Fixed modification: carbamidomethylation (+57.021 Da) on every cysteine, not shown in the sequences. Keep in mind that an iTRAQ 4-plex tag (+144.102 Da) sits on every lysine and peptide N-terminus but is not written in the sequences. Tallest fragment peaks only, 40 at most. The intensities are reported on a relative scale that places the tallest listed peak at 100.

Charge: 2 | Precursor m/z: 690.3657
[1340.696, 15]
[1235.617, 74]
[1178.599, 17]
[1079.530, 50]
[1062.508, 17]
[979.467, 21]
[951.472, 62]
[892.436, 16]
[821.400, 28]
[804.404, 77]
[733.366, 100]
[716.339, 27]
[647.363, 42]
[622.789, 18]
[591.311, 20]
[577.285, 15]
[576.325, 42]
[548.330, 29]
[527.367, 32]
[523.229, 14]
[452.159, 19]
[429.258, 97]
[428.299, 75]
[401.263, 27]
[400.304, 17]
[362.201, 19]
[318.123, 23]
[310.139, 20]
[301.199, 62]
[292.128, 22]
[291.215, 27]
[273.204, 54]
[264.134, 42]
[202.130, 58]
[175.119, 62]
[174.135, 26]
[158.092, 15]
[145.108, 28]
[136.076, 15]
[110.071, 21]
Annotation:
| m/z | ion |
|---|---|
| 145.108 | whole tag |
| 158.092 | y1-NH3 |
| 174.135 | a1 |
| 175.119 | y1 |
| 202.130 | b1 |
| 273.204 | a2 |
| 301.199 | b2 |
| 318.123 | y2-NH3 |
| 401.263 | a3 |
| 429.258 | b3 |
| 523.229 | y4 |
| 548.330 | a4 |
| 576.325 | b4 |
| 647.363 | b5 |
| 716.339 | y6-NH3 |
| 733.366 | y6 |
| 804.404 | y7 |
| 951.472 | y8 |
| 1062.508 | y9-NH3 |
| 1079.530 | y9 |
| 1178.599 | y10 |
Putative peptide: GVQFAPLSTCR - 99%
Formula: C57[13C]3H98N17[15N]O17S | Calculated monoisotopic mass: 1378.7149 Da | Cleavages seen: 7 of 10 | Protein: Alkyldihydroxyacetonephosphate synthase, peroxisomal (Agps, Q8C0I1) | Position in protein: 543-553 | Order not shown by the fragments: P6-L7, S8-C10

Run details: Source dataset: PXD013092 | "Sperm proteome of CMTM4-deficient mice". Taxon: Mus musculus. Recorded for this sample: material: sperm; itraq mix: Cmtm4 knockout and wild type. Digestion: trypsin. Instrument: Q Exactive.